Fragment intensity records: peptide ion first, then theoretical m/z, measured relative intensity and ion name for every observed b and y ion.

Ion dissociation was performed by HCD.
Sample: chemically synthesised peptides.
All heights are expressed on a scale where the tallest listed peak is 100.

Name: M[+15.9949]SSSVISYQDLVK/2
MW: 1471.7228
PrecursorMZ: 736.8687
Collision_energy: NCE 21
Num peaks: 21
147.113 13 y1
235.075 48 b2
246.181 7 y2
322.107 13 b3
359.265 4 y3
409.139 9 b4
474.292 9 y4
508.207 28 b5
602.351 11 y5
621.291 28 b6
708.323 7 b7
765.414 24 y6
852.446 87 y7
965.530 100 y8
999.445 2 b9
1064.599 20 y9
1151.631 26 y10
1227.556 2 b11
1238.663 22 y11
1325.695 4 y12
1326.625 9 b12

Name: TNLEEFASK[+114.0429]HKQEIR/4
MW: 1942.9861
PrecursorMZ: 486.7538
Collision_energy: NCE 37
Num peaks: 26
175.119 45 y1
209.126 2 y3++
216.098 64 b2
288.203 82 y2
329.182 10 b3
337.203 9 y5++
380.548 2 y8+++
405.733 34 y6++
417.246 29 y3
453.249 7 y10+++
458.225 2 b4
467.237 6 b11+++
526.802 34 y7++
539.278 3 y12+++
545.304 80 y4
570.318 92 y8++
587.267 3 b5
605.836 100 y9++
673.399 83 y5
679.370 65 y10++
743.892 42 y11++
808.413 32 y12++
810.458 98 y6
1052.596 9 y7
1139.628 15 y8
1210.665 8 y9

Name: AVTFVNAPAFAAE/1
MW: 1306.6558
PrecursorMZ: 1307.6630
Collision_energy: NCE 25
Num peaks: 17
272.160 1 b3
419.229 7 b4
437.203 4 y4
518.297 7 b5
605.293 100 y6
632.340 7 b6
676.330 21 y7
703.377 43 b7
790.373 10 y8
800.430 3 b8
871.467 5 b9
889.441 3 y9
1018.536 11 b10
1036.510 2 y10
1089.573 12 b11
1137.557 1 y11
1160.610 5 b12

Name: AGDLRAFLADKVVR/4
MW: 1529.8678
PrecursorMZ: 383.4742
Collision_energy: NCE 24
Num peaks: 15
129.066 3 b2
244.093 1 b3
251.179 3 y4++
274.187 2 y2
308.692 2 y5++
344.211 2 y6++
373.256 5 y3
400.753 1 y7++
429.935 32 y11+++
468.277 23 y12+++
487.284 100 y13+++
501.351 2 y4
616.378 4 y5
687.415 2 y6
844.468 1 b8

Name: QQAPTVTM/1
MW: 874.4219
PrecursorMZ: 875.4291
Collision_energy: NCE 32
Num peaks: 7
251.106 26 y2
257.124 49 b2
328.162 59 b3
350.174 16 y3
548.275 100 y5
619.312 27 y6
625.330 14 b6

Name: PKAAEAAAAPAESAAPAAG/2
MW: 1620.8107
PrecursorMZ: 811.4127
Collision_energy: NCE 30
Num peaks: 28
147.076 2 y2
218.114 4 y3
226.155 3 b2
297.192 2 b3
315.166 100 y4
368.229 4 b4
386.203 13 y5
457.241 2 y6
497.272 2 b5
539.780 2 b12++
544.273 1 y7
568.309 9 b6
583.296 10 b13++
618.815 8 b14++
639.346 13 b7
654.333 6 b15++
702.859 2 b16++
710.383 22 b8
738.378 2 b17++
773.897 2 b18++
781.420 37 b9
841.405 7 y10
878.473 3 b10
949.510 5 b11
1078.553 4 b12
1165.585 3 b13
1236.622 11 b14
1307.659 45 b15